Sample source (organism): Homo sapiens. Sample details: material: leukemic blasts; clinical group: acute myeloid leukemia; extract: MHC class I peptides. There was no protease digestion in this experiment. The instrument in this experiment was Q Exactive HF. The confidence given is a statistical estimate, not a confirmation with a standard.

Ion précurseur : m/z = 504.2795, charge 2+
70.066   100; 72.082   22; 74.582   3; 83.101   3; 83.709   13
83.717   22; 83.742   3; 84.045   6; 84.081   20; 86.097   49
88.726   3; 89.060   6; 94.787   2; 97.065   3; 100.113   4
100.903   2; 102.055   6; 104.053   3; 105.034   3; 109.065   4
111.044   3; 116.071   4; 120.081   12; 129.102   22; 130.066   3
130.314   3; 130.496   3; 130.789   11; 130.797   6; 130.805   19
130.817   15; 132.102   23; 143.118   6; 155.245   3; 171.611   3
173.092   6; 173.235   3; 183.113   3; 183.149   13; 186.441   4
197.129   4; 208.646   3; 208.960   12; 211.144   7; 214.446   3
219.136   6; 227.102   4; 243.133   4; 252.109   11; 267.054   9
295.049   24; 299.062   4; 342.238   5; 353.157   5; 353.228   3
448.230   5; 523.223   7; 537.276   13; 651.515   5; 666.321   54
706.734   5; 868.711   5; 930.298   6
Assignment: NHTLAEPIL
Certainty: 99%
Mods: none; Chemical formula: C45H74N12O14; Precursor error: -0.3 ppm; Matched intensity: 47%; Backbone bonds with an ion: 5 of 8; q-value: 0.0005; Protein match: Chromodomain-helicase-DNA-binding protein 6 (CHD6, Q8TD26); Location: 2426-2434; Neutral mass: 1006.544 Da
Fragment matches:
Imm-P	70.07
b6	666.32
Imm-L/I	86.10
y1	132.10
int. PI-CO	183.15
b5	537.28
b2	252.11
int. PI	211.14
Imm-E	102.06
Imm-E-H2O	84.05
b3	353.16
y3	342.24
b4-H2O	448.23
int. EP	227.10